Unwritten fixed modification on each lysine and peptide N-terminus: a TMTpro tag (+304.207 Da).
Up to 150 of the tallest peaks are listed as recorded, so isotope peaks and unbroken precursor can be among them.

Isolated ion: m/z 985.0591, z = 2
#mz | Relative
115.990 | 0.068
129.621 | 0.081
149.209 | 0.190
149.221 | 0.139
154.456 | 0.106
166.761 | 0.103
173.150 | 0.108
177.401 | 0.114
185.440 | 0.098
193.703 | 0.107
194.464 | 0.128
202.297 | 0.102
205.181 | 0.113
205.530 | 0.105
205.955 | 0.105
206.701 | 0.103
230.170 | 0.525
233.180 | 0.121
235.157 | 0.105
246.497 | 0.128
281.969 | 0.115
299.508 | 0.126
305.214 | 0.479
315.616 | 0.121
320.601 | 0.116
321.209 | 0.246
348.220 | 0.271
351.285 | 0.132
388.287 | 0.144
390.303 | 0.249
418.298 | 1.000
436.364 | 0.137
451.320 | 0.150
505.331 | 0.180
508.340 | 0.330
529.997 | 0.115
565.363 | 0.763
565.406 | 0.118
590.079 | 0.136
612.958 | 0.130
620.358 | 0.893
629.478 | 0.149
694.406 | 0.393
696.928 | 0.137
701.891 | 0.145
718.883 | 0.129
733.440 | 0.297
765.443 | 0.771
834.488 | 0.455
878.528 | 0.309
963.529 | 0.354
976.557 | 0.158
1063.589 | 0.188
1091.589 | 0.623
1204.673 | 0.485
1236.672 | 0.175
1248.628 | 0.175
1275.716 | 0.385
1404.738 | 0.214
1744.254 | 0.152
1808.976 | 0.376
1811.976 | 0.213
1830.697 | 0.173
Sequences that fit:
  ISDLTEQIAEGGK - 99%
Modifications: only the fixed ones
Formula: C73[13C]14H147N17[15N]4O29
Calculated monoisotopic mass: 1968.1025 Da
Precursor error: +0.6 ppm
Bond coverage: 12 of 12
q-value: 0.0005
Measured neutral mass: 1968.104 Da
Specificity: one end was not made by the enzyme
Order not fixed by the main ion series: none
Annotation:
mz,ion
305.214,tag ion
390.303,a1
418.298,b1
451.320,y1
505.331,b2
508.340,y2
565.363,y3
620.358,b3
694.406,y4
733.440,b4
765.443,y5
834.488,b5
878.528,y6
963.529,b6
1063.589,a7
1091.589,b7
1204.673,b8
1236.672,y9
1275.716,b9

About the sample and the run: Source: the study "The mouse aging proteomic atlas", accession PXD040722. The sample was sourced from Mus musculus. The sample: strain: C57BL/6J; genotype: wild type; mixed in run: ages 6, 15, 24 and 30 months. The peptides result from digestion with trypsin. Spectra from Orbitrap Fusion Lumos.